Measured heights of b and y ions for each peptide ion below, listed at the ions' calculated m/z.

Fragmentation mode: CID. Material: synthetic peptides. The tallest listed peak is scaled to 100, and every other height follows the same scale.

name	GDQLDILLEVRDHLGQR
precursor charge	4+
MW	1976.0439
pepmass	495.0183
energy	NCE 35
mz           I            ion
======================================
152.092      1            y2(2+)
173.056      6            b2
175.119      1            y1
180.603      1            y3(2+)
204.119      1            y5(3+)
237.145      1            y4(2+)
242.461      1            y6(3+)
294.495      1            y7(3+)
301.114      7            b3
303.178      1            y2
305.675      1            y5(2+)
327.518      2            y8(3+)
360.199      2            y3
363.188      1            y6(2+)
370.532      2            y9(3+)
408.227      10           y10(3+)
414.198      5            b4
441.239      1            y7(2+)
445.921      20           y11(3+)
473.283      1            y4
483.616      20           y12(3+)
490.773      1            y8(2+)
502.263      1            b13(3+)
521.958      100          y13(3+)
529.225      1            b5
555.294      5            y9(2+)
559.653      98           y14(3+)
601.651      1            b16(3+)
610.342      1            y5
611.836      8            y10(2+)
640.681      1            y16(3+)
642.309      1            b6
668.378      5            y11(2+)
684.362      1            b12(2+)
724.920      1            y12(2+)
725.369      1            y6
752.891      1            b13(2+)
755.393      1            b7
782.434      2            y13(2+)
868.477      1            b8
980.538      1            y8
997.520      1            b9
//

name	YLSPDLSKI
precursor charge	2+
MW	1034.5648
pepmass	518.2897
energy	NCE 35
mz           I            ion
======================================
260.197      3            y2
277.155      40           b2
288.174      1            y5(2+)
336.700      1            y6(2+)
347.229      3            y3
364.187      20           b3
380.216      7            y7(2+)
436.758      1            y8(2+)
452.742      7            b8(2+)
460.313      3            y4
461.239      2            b4
575.340      1            y5
576.266      2            b5
672.393      28           y6
689.350      3            b6
759.425      100          y7
776.383      3            b7
872.509      2            y8
904.477      5            b8
//

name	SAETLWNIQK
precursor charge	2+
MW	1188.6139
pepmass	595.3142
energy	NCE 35
mz           I            ion
======================================
159.076      1            b2
275.171      6            y2
288.119      5            b3
388.255      7            y3
389.167      9            b4
401.235      1            y6(2+)
451.758      1            y7(2+)
502.251      62           b5
502.298      62           y4
516.280      18           y8(2+)
551.798      1            y9(2+)
688.330      100          b6
688.378      100          y5
801.462      16           y6
802.373      10           b7
902.509      20           y7
915.457      10           b8
1031.552     7            y8
1043.516     18           b9
1102.589     1            y9
//

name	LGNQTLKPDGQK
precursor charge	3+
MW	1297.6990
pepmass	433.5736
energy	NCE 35
mz           I            ion
======================================
147.113      1            y1
171.113      6            b2
272.640      6            y5(2+)
275.171      1            y2
285.156      1            b3
332.193      9            y3
336.687      5            y6(2+)
378.224      1            b7(2+)
393.229      2            y7(2+)
413.214      4            b4
426.751      1            b8(2+)
443.753      6            y8(2+)
447.220      1            y4
484.264      3            b9(2+)
507.783      3            y9(2+)
512.775      1            b10(2+)
514.262      1            b5
544.273      16           y5
564.804      70           y10(2+)
576.804      2            b11(2+)
593.315      100          y11(2+)
627.346      4            b6
672.367      1            y6
755.441      2            b7
785.452      1            y7
852.494      1            b8
886.499      1            y8
1024.542     1            b10
//

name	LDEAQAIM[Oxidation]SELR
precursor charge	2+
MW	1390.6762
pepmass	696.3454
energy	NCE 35
mz           I            ion
======================================
229.118      9            b2
288.203      11           y2
358.161      15           b3
417.246      7            y3
418.221      2            y7(2+)
429.198      23           b4
482.250      4            y8(2+)
504.278      41           y4
517.769      3            y9(2+)
557.257      22           b5
582.290      14           y10(2+)
628.294      27           b6
639.803      54           y11(2+)
651.313      79           y5
741.378      23           b7
764.397      71           y6
835.434      100          y7
888.413      17           b8
963.493      56           y8
975.445      4            b9
1034.530     21           y9
1104.488     8            b10
1163.573     5            y10
1217.572     9            b11
1278.599     2            y11
//

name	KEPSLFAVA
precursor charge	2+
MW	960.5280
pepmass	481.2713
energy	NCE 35
mz           I            ion
======================================
189.123      5            y2
258.145      1            b2
260.160      1            y3
351.695      1            b6(2+)
355.198      1            b3
387.213      15           b7(2+)
407.229      6            y4
436.747      100          b8(2+)
442.230      2            b4
520.313      1            y5
555.314      6            b5
607.345      1            y6
702.382      4            b6
704.398      5            y7
773.419      26           b7
833.440      1            y8
872.488      4            b8
//

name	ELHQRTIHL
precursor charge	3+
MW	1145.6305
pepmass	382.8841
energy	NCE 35
mz           I            ion
======================================
132.102      27           y1
243.134      5            b2
254.629      1            b4(2+)
269.161      4            y2
320.200      17           y5(2+)
332.680      1            b5(2+)
383.204      3            b6(2+)
384.230      26           y6(2+)
439.746      2            b7(2+)
452.759      100          y7(2+)
483.293      4            y4
508.251      79           b4
508.275      79           b8(2+)
509.301      40           y8(2+)
639.394      1            y5
765.400      1            b6
767.452      1            y6
878.484      1            b7
//

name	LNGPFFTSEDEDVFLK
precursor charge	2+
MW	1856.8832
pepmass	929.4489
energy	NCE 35
mz           I            ion
======================================
285.156      3            b3
382.208      8            b4
407.265      17           y3
506.334      13           y4
529.277      9            b5
621.361      10           y5
665.314      10           y11(2+)
676.345      11           b6
750.403      21           y6
777.393      23           b7
787.375      42           y13(2+)
815.885      97           y14(2+)
864.425      13           b8
865.430      29           y7
872.907      41           y15(2+)
994.473      15           y8
1081.505     91           y9
1108.495     15           b10
1182.552     100          y10
1237.537     2            b11
1329.621     42           y11
1352.564     14           b12
1451.633     13           b13
1573.742     9            y13
1630.764     5            y14
1711.785     12           b15
//

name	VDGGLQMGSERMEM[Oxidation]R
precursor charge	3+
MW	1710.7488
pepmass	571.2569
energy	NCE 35
mz           I            ion
======================================
175.119      1            y1
215.103      5            b2
226.102      1            y3(2+)
272.124      1            b3
322.154      1            y2
329.146      1            b4
369.673      1            y5(2+)
434.194      1            y6(2+)
442.230      2            b5
451.197      1            y3
477.710      3            y7(2+)
506.221      12           y8(2+)
571.741      1            y9(2+)
582.237      1            y4
631.287      1            b12(2+)
635.771      48           y10(2+)
692.312      14           y11(2+)
695.808      1            b13(2+)
701.329      2            b7
720.823      8            y12(2+)
738.339      1            y5
749.334      100          y13(2+)
758.350      1            b8
769.326      1            b14(2+)
806.847      41           y14(2+)
845.382      1            b9
867.381      1            y6
954.413      1            y7
974.425      1            b10
1011.435     1            y8
//